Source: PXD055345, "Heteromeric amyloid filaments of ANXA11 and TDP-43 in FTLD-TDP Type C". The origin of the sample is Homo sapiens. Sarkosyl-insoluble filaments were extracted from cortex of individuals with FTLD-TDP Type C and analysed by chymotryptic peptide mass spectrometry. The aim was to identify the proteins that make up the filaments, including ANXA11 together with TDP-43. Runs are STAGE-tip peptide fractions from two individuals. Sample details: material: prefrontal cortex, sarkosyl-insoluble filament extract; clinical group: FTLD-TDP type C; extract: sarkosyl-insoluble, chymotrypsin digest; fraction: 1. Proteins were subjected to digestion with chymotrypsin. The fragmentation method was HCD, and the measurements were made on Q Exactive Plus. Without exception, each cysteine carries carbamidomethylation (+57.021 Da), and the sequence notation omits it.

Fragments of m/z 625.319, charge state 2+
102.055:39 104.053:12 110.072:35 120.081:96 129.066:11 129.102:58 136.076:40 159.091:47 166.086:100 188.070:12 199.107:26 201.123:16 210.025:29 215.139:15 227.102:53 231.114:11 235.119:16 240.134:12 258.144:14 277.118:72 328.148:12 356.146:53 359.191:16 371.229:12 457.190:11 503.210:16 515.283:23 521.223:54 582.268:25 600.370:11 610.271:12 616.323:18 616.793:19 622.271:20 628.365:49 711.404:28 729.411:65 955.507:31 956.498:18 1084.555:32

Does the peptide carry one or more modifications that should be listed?
Negative.

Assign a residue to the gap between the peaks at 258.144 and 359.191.
The interval measures 101.047 and matches threonine (T), residue mass 101.048.

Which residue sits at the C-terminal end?
Phenylalanine, symbol F.

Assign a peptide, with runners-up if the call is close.
KETGVITPEEF (confidence 99%)

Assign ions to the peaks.
102.055 (imm(E)) | 120.081 (imm(F)) | 166.086 (y_1) | 199.107 (internal TP) | 215.139 (internal IT) | 227.102 (internal PE) | 240.134 (b_2-H2O) | 258.144 (b_2) | 277.118 (y_2-H2O) | 328.148 (internal TPE) | 356.146 (internal PEE) | 359.191 (b_3) | 371.229 (internal TGVI) | 457.190 (internal TPEE) | 503.210 (y_4-H2O) | 515.283 (b_5) | 521.223 (y_4) | 600.370 (a_6) | 622.271 (y_5) | 628.365 (b_6) | 711.404 (b_7-H2O) | 729.411 (b_7) | 955.507 (b_9) | 1084.555 (b_10)

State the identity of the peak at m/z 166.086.
The ion y_1 accounts for m/z 166.086: the last residue (F), charge 1+.

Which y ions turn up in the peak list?
y1, y4 and y5.

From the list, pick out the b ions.
b2, b3, b5, b6, b7, b9 and b10.

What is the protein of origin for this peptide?
Ubiquitin-like-conjugating enzyme ATG3 (ATG3, Q9NT62), residues 29 to 39.